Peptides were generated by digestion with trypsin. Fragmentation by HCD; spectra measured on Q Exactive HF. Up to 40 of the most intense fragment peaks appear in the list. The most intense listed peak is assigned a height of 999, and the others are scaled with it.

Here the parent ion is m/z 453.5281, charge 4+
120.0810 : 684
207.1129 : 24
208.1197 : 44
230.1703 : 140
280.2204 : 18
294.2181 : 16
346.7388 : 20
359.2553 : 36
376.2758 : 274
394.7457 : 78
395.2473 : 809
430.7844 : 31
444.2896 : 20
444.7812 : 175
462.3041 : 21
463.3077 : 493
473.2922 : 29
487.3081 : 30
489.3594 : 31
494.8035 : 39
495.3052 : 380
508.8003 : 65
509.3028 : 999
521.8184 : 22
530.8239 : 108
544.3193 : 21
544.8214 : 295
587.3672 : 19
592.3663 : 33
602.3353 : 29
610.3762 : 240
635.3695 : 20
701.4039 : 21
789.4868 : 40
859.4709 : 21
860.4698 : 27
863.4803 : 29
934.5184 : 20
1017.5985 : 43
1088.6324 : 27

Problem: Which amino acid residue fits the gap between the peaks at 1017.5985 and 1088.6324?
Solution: The difference is 71.0339, which corresponds to alanine (A), residue mass 71.0371.

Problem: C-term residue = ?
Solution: Lysine, i.e. K.

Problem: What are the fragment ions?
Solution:
  376.2758 y1 +K[+229.1629]
  463.3077 y2 +S
  610.3762 y3 +F
  294.2181 b1++ +[+229.1629]-K[+229.1629]
  789.4868 b3 +SD
  395.2473 b3++
  444.7812 b4++ +V
  1017.5985 b5 +E
  509.3028 b5++
  1088.6324 b6 +A
  544.8214 b6++
  592.3663 y3-H2O
  120.0810 imm(F)
  230.1703 cleaved tag

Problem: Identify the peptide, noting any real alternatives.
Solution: [+229.1629]-K[+229.1629]SDVEAIFSK[+229.1629] - 99%

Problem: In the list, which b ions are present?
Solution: b1, b3, b4, b5 and b6.

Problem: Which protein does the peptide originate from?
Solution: Heterogeneous nuclear ribonucleoprotein C-like 1 (HNRNPCL1, O60812), residues 30 to 39; number of other genes with the same peptide: 3.

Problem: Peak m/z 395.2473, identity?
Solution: The identity of the m/z 395.2473 peak is b3++: the first 3 residues (KSD), charge 2+.